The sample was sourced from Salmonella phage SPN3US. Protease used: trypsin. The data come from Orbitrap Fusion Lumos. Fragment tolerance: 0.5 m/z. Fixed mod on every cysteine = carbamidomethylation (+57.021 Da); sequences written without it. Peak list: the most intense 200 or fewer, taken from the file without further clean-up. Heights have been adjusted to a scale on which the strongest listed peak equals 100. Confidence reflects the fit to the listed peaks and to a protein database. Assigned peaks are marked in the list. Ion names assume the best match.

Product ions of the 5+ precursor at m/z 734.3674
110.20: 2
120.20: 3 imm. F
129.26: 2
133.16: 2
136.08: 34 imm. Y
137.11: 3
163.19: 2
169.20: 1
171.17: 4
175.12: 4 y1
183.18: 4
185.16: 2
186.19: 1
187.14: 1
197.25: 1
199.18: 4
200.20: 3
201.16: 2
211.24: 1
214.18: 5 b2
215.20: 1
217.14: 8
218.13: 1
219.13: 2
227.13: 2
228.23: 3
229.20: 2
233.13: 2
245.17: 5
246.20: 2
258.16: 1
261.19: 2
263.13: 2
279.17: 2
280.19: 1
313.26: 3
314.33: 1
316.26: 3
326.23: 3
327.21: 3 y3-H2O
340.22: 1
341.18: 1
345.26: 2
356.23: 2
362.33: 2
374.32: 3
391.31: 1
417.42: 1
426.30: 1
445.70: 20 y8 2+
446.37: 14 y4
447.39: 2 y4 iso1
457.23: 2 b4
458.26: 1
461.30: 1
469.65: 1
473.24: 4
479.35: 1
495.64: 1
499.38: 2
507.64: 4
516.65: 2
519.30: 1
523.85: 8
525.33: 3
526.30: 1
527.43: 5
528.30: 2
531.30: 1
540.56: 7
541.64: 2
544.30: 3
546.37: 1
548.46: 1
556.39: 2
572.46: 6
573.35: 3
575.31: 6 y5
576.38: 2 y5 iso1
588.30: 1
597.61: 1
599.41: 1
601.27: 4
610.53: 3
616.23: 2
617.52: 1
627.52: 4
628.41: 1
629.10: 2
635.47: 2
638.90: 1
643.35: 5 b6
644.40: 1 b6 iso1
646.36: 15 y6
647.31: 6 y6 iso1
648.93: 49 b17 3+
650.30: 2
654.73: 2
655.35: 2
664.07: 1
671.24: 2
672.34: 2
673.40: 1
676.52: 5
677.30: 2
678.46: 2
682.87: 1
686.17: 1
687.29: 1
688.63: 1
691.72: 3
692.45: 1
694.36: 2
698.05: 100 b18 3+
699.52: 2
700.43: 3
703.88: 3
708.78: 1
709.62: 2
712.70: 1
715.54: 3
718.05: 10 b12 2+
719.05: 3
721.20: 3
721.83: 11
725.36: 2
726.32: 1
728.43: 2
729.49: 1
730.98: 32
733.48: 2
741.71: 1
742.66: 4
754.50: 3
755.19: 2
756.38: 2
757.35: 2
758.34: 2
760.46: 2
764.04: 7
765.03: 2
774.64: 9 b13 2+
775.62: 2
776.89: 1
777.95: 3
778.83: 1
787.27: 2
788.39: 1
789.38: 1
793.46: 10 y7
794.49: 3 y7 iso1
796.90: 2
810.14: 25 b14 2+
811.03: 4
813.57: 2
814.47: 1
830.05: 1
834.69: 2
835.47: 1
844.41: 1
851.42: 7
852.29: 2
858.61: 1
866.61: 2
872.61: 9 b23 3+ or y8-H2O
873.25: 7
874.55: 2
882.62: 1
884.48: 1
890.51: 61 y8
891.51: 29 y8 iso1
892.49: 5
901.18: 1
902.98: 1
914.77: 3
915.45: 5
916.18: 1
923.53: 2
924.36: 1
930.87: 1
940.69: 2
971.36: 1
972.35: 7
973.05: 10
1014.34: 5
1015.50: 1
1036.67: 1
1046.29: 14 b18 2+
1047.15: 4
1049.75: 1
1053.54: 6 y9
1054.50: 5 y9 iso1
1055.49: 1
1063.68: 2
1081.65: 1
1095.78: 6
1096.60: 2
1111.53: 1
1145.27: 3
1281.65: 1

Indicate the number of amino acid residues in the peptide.
32 residues in total.

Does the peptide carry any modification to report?
Yes, it has oxidation on M8 and oxidation on M18.

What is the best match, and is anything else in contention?
RGQDDAIM(+15.99)EQHHIAPIDM(+15.99)VVVNLYPFAETVAR 0.99

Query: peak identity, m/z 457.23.
m/z 457.23 is labelled b4, which refers to the first 4 residues (RGQD), charge 1+.

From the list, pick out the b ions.
b2, b4, b6, b12, b13, b14, b17 and b18.

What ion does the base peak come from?
The m/z 698.05 peak is b18 3+, meaning the first 18 residues (RGQDDAIMEQHHIAPIDM), charge 3+.